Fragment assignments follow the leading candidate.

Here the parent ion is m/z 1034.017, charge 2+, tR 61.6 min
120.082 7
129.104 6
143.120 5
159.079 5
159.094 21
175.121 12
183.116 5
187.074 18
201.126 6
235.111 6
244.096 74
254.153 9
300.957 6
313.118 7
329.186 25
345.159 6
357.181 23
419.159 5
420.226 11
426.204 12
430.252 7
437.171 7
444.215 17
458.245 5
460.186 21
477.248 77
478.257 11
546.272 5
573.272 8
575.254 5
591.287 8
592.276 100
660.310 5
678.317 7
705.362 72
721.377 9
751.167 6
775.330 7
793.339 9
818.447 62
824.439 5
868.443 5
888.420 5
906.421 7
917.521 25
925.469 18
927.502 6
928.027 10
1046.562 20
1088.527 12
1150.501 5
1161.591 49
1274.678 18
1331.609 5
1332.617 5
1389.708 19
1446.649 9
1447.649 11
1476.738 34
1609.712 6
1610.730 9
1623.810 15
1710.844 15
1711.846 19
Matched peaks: 175.12 (y1 +R), 420.23 (y4 +GST), 477.25 (y5 +G), 592.28 (y6 +N(deam)), 705.36 (y7 +L), 818.45 (y8 +I), 917.52 (y9 +V), 1046.56 (y10 +E), 1161.59 (y11 +D), 1274.68 (y12 +I), 1389.71 (y13 +D), 1476.74 (y14 +S), 1623.81 (y15 +F), 1710.84 (y16 +S), 187.07 (b2 +DA), 244.10 (b3 +G), 357.18 (b4 +L), 444.22 (b5 +S), 591.29 (b6 +F), 678.32 (b7 +S), 1150.50 (b11), 575.25 (y6-NH3), 426.20 (b5-H2O), 573.27 (b6-H2O), 660.31 (b7-H2O), 775.33 (b8-H2O), 888.42 (b9-H2O), 159.08 (a2), 329.19 (a4), 183.12 (int. LS-H2O), 201.13 (int. LS), 235.11 (int. SF), 437.17 (int. SFSD), 120.08 (F immonium), 1711.85 (y16 M+1)
Putative IDs:
#1 DAGLSFSDIDEVILN(deam)GGSTR, probability 0.99
PTMs: deamidation on N15
Backbone bonds with an ion: 16 of 19
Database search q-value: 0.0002
Order not fixed by the main ion series: D1-A2, G17-T19

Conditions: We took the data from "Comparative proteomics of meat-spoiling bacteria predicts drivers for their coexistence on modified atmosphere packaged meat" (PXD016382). Recorded for this sample: material: bacterial cells; medium: meat simulation medium; time: exponential growth phase. The protein sample was treated with trypsin for digestion. Fragmentation: HCD; instrument: Q Exactive HF-X.